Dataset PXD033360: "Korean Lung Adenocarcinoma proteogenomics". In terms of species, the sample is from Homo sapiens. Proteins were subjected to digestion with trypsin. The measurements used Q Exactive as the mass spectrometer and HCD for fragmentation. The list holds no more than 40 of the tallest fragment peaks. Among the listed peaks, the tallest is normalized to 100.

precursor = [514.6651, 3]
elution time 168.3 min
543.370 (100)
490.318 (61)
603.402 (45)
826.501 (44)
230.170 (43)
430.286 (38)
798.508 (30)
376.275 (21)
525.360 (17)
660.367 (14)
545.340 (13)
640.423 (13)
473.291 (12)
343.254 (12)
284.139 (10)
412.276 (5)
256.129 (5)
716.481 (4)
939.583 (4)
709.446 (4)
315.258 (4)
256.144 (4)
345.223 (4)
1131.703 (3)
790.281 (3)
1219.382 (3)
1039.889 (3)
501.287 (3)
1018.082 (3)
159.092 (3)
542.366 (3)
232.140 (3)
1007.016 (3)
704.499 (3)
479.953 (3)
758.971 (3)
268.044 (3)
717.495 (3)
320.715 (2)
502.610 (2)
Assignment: (+229.16)-LSLPWLLNK(+229.16)
Match confidence: 99%
Modifications: a TMT 6/10/11-plex tag on the N-terminus and a TMT 6/10/11-plex tag on K9
Calculated monoisotopic mass: 1540.9747 Da
Precursor mass error: -0.8 ppm
Share of listed intensity explained: 85%
Backbone bonds with an ion: 8 of 8
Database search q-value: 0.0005
Precursor neutral mass: 1540.973 Da
Order not fixed by the main ion series: none
Peak assignments:
376.275  y1
490.318  y2
603.402  y3
716.481  y4
343.254  b1
430.286  b2
543.370  b3
640.423  b4
826.501  b5
939.583  b6
473.291  y2-NH3
412.276  b2-H2O
525.360  b3-H2O
315.258  a1
798.508  a5
256.144  PW-CO internal
284.139  PW internal
159.092  W immonium
230.170  tag ion